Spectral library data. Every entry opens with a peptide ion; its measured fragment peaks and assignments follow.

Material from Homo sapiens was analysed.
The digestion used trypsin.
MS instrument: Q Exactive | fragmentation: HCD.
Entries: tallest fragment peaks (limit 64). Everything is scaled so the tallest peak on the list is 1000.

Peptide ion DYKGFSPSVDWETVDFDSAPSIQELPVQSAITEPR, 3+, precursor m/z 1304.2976
(120.081 22) = imm F,(121.952 39)
(122.064 24),(129.102 50)
(167.082 37) = SP-H2O internal,(175.119 39) = y1+
(185.092 42) = SP internal,(242.149 20) = IQ internal
(258.108 43) = QE internal,(272.172 215) = y2+
(280.166 35) = PSI-H2O internal,(298.176 23) = PSI internal
(325.187 26) = PVQ internal,(371.192 54) = IQE internal
(399.188 23) = PSVD internal,(401.214 38) = y3+
(420.223 21) = KGFS internal,(426.234 82) = PSIQ internal
(502.261 84) = y4+,(537.267 35)
(549.301 37) = y10++,(555.277 108) = PSIQE internal
(605.844 22) = y11++,(611.282 50) = b5+
(613.256 20),(615.346 49) = y5+
(640.368 30),(650.351 26)
(668.361 97) = PSIQEL internal,(686.381 50) = y6+
(698.314 73) = b6+,(703.379 25)
(714.309 21) = PSVDWE internal,(773.414 112) = y7+
(797.347 20),(882.977 89) = y16++
(883.478 116) = y16++ M+1,(901.473 106) = y8+
(981.456 45),(1000.542 29) = y9+
(1029.448 27) = b18-H2O++,(1076.585 20)
(1080.571 25) = y10-NH3+,(1096.495 53) = b10+
(1097.594 1000) = y10+,(1210.677 184) = y11+
(1256.627 21),(1282.575 20) = b11+
(1283.569 20) = b11+ M+1,(1339.722 144) = y12+
(1411.613 42) = b12+,(1450.769 30)
(1467.780 159) = y13+,(1523.169 41)
(1537.294 33),(1545.805 29)
(1580.878 26),(1595.333 21)
(1611.734 29) = b14+,(1612.736 36) = b14+ M+1
(1726.758 24) = b15+,(1764.950 145) = y16+
(2146.928 20) = b19+,(2147.938 31) = b19+ M+1
Reliability: confident

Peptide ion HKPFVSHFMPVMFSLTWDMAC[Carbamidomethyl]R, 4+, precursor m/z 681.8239
(104.053 168) = imm M,(110.071 518) = imm H
(120.081 582) = imm F,(129.102 352)
(130.065 85),(132.081 67)
(159.092 503) = imm W,(169.133 102) = PV-CO internal
(173.128 83),(175.119 172) = y1+
(197.128 122) = PV internal,(217.097 92)
(248.150 189) = b2-H2O+,(260.139 140) = TW-CO internal
(266.161 479) = b2+,(285.087 51)
(288.134 82) = TW internal,(302.114 57) = WD internal
(318.124 73) = y2-NH3+,(328.168 101) = MPV internal
(335.150 87) = y2+,(339.202 62)
(348.138 89),(403.161 75) = TWD internal
(404.225 86),(406.186 222) = y3+
(411.157 167) = y6-NH3++,(417.223 63) = b7++
(449.275 50),(452.287 71)
(453.289 143),(476.761 47)
(490.758 136) = b8++,(537.227 688) = y4+
(556.278 354) = b9++,(604.804 113) = b10++
(618.299 54),(640.341 106)
(652.253 1000) = y5+,(654.338 679) = b11++
(672.860 68),(705.861 49)
(715.355 128) = PFVSHF internal,(719.858 518) = b12++
(732.380 47),(733.380 56)
(793.392 169) = b13++,(827.903 279) = b14-H2O++
(836.909 185) = b14++,(838.332 927) = y6+
(846.395 178),(934.968 44) = b16-H2O++
(939.380 750) = y7+,(980.509 58) = b8+
(1034.451 46) = y8-H2O+,(1042.516 159)
(1052.464 117) = y8+,(1111.549 205) = b9+
(1121.485 75) = y9-H2O+,(1139.497 104) = y9+
(1173.554 125),(1320.630 63)
(1389.648 159),(1407.655 56)
Reliability: confident

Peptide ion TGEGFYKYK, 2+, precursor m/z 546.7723
(102.055 341) = imm E,(110.072 485)
(116.071 128),(120.081 112) = imm F
(129.066 81),(129.102 1000) = y1-H2O+
(130.086 239) = y1-NH3+,(131.081 354) = a2+
(136.076 321) = imm Y,(141.066 194) = b2-H2O+
(143.081 135),(147.113 350) = y1+
(159.076 769) = b2+,(161.092 197)
(171.076 89),(175.119 163)
(186.087 135),(186.124 107)
(187.071 235),(189.087 156)
(197.129 223),(215.139 408)
(258.109 154),(267.109 95)
(288.119 136) = b3+,(292.165 325) = y2-H2O+
(310.176 332) = y2+,(366.693 110)
(375.234 128),(403.216 85) = y6++
(438.271 238) = y3+,(452.274 84)
(458.731 309) = y7-H2O++,(496.249 262) = y8++
(537.767 124) = precursor-H2O++,(538.304 98)
(552.588 231),(552.922 152)
(592.283 428),(595.320 467)
(601.334 303) = y4+,(614.294 101)
(614.628 98),(647.976 148)
(648.308 193),(659.320 118)
(691.352 357),(695.325 98)
(717.440 231),(717.834 86)
(732.377 96),(748.401 160) = y5+
(759.849 195),(795.337 96)
(805.423 831) = y6+,(816.509 123)
(820.392 149),(828.378 274)
(845.382 84),(903.539 424)
(907.425 305),(916.454 90) = y7-H2O+
(934.465 340) = y7+,(991.486 331) = y8+
Reliability: confident

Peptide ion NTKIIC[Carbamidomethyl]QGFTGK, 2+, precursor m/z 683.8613
(101.071 21) = imm Q,(101.108 34) = imm K
(102.055 39),(110.071 57)
(120.081 32) = imm F,(129.102 1000) = y1-H2O+
(129.108 22),(130.086 104) = y1-NH3+
(136.076 60),(147.113 163) = y1+
(175.119 67),(186.123 20) = y2-H2O+
(187.144 32),(188.103 66) = a2+
(201.123 20),(204.134 80) = y2+
(216.098 57) = b2+,(216.134 20)
(226.119 91),(229.118 37)
(230.150 42),(240.134 35)
(244.092 55),(244.129 71)
(275.208 135),(305.182 73) = y3+
(326.182 35) = b3-H2O+,(327.165 57) = b3-NH3+
(344.193 42) = b3+,(345.213 21)
(439.265 47) = b4-H2O+,(457.276 105) = b4+
(486.254 20),(509.271 37) = y5+
(576.315 104) = y10++,(598.304 20)
(601.303 28),(601.631 46)
(607.309 79),(607.643 35)
(645.651 83),(655.299 52)
(674.857 31) = precursor-H2O++,(675.350 37) = precursor-NH3++
(677.672 37),(724.867 33)
(772.868 45),(781.391 77)
(781.890 133),(797.358 146) = y7+
(836.903 34),(837.402 71)
(845.405 30),(845.911 146)
(846.412 184),(887.415 73)
(901.445 33),(909.956 35)
(910.446 395) = y8+,(967.973 93)
(1023.527 220) = y9+,(1151.620 52) = y10+
(1195.605 31),(1288.564 20)
Reliability: confident

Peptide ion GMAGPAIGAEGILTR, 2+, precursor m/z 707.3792
(101.071 29) = AG-CO internal,(110.071 31)
(113.071 68),(120.081 62)
(129.066 33) = AG internal,(129.102 78)
(130.086 30),(131.081 97)
(136.076 43),(141.066 27)
(141.102 43) = PA-CO internal,(147.113 64)
(155.081 52) = GP internal,(159.076 66)
(161.074 73) = a2+,(169.097 95) = PA internal
(175.119 76) = y1+,(189.069 88) = b2+
(198.087 77),(216.098 132)
(226.119 138) = AGP internal,(241.129 27)
(243.109 31),(258.145 37)
(259.140 45) = y2-NH3+,(260.106 30) = b3+
(269.160 30),(276.153 29)
(282.181 29) = PAI internal,(287.135 33)
(288.203 48),(297.156 67) = AGPA internal
(311.208 60),(335.171 27)
(339.203 34) = GPAI internal,(347.192 131)
(356.157 26),(382.244 37)
(384.151 56),(389.250 42) = y3+
(409.219 38),(440.179 26)
(460.276 108),(485.217 65) = b6+
(549.319 94) = y11++,(554.225 30)
(559.355 100) = y5+,(570.307 28)
(573.360 48),(680.342 48)
(680.677 32),(688.397 76) = y6+
(736.423 105),(759.435 103) = y7+
(816.455 1000) = y8+,(865.465 121)
(929.540 292) = y9+,(1000.577 122) = y10+
(1012.536 91),(1097.630 206) = y11+
(1125.486 31),(1126.587 62)
(1154.651 122) = y12+,(1225.691 62) = y13+
Reliability: confident

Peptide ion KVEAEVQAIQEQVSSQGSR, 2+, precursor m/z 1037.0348
(115.223 73),(115.279 111)
(126.055 160),(129.102 389)
(138.055 853),(168.065 396)
(175.119 242) = y1+,(183.150 57)
(186.076 74),(204.086 562)
(209.100 67),(226.118 60)
(274.092 173),(319.172 134) = y3+
(339.202 66) = b3-H2O+,(357.212 57) = b3+
(366.139 274),(428.252 142) = b4+
(429.197 146) = VEAE internal,(534.264 204) = y5+
(557.295 253) = b5+,(621.294 468) = y6+
(628.367 149) = a6+,(656.362 345) = b6+
(668.328 70),(706.891 152)
(707.392 216),(720.362 215) = y7+
(784.419 211) = b7+,(820.470 141)
(820.970 282),(848.420 295) = y8+
(855.457 348) = b8+,(968.540 390) = b9+
(977.462 365) = y9+,(979.005 414)
(1018.496 58),(1027.516 64)
(1028.017 318) = precursor-H2O++,(1028.516 584) = precursor-NH3++
(1088.488 63) = y10-NH3+,(1096.600 61) = b10+
(1105.521 843) = y10+,(1150.534 58)
(1156.537 66),(1184.555 142)
(1216.061 68),(1216.544 64)
(1217.051 152),(1218.608 626) = y11+
(1225.647 78) = b11+,(1289.643 896) = y12+
(1318.599 70),(1400.681 150) = y13-NH3+
(1417.702 1000) = y13+,(1448.648 63)
(1452.782 126),(1480.144 76)
(1480.647 168),(1516.776 572) = y14+
(1561.688 125),(1645.810 233) = y15+
(1716.848 325) = y16+,(1845.904 151) = y17+
Reliability: confident